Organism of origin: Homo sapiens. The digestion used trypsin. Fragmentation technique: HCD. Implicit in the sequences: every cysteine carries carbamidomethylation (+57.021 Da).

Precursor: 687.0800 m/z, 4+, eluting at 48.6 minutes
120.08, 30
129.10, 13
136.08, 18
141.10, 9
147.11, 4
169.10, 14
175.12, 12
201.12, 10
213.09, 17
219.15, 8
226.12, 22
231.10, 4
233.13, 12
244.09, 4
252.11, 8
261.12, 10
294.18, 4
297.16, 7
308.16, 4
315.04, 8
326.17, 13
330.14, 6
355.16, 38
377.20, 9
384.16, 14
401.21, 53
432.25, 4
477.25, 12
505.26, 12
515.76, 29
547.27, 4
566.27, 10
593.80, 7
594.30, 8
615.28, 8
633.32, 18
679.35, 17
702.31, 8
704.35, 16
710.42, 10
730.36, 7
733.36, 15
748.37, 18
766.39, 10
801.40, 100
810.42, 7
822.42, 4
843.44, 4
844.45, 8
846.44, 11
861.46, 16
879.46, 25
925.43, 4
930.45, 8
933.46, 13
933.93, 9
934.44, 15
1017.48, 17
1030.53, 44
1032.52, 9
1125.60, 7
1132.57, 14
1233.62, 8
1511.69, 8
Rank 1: NHNSLLSLPQEPYSFSEPAQQAMR with an M+1 precursor, 65% / NHNSLLSLPQ[Deamidated]EPYSFSEPAQQAMR, 25%
Either deamidation, or the instrument picked a heavier isotope.
From protein: Lysosomal alpha-glucosidase (GAA, P10253)
Protein positions: 673-696
Protein's organism: Homo sapiens
Peak identities, assuming the first: 120.08 = immonium F; 136.08 = immonium Y; 141.10 = int. PA-CO; 169.10 = int. PA; 175.12 = y1+; 201.12 = int. SL; 226.12 = int. PQ; 233.13 = int. PY-CO; 252.11 = b2+; 261.12 = int. PY; 297.16 = int. PAQ; 355.16 = int. PQE; 377.20 = y3+; 401.21 = y7++; 505.26 = y4+; 566.27 = b5+; 615.28 = int. PQEPY; 633.32 = y5+; 679.35 = b6+; 702.31 = int. PQEPYS; 704.35 = y6+; 748.37 = b7-H2O+; 766.39 = b7+; 801.40 = y7+; 861.46 = b8-H2O+; 879.46 = b8+; 930.45 = y8+; 1017.48 = y9+; 1233.62 = b11+; 1511.69 = y13+
Probably co-isolated: ETLPSIWDSPTK, charge 2, m/z 687.35; its peaks: 147.11 = y1+; 231.10 = b2+; 432.25 = y4+; 547.27 = y5+; 846.44 = y7+; 1030.53 = y9+